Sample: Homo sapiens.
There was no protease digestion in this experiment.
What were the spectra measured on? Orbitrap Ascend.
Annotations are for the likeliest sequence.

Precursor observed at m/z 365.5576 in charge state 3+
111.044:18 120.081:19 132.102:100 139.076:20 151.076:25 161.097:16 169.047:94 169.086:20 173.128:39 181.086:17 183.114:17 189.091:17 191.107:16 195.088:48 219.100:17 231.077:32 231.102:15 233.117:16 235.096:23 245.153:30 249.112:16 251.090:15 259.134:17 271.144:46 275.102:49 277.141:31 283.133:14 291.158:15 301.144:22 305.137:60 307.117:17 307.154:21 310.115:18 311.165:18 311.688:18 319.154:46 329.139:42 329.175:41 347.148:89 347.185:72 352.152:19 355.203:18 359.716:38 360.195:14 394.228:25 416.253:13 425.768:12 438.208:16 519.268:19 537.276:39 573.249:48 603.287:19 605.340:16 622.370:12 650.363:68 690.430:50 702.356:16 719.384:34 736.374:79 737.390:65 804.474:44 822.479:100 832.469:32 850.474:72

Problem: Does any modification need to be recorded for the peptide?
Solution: No, none to report.

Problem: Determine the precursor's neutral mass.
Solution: Neutral mass: 1093.651 Da; formula: (m/z − 1.00728) × 3.

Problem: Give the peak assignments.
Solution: 132.10 [y1]; 195.09 [b2]; 310.12 [b3]; 360.20 [b7-H2O(2+)]; 438.21 [b4]; 519.27 [b5-H2O]; 537.28 [b5]; 622.37 [a6]; 650.36 [b6]; 719.38 [b7-H2O]; 737.39 [b7]; 822.48 [a8]; 832.47 [b8-H2O]; 850.47 [b8]

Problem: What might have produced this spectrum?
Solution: GHDKVLSILL (99%)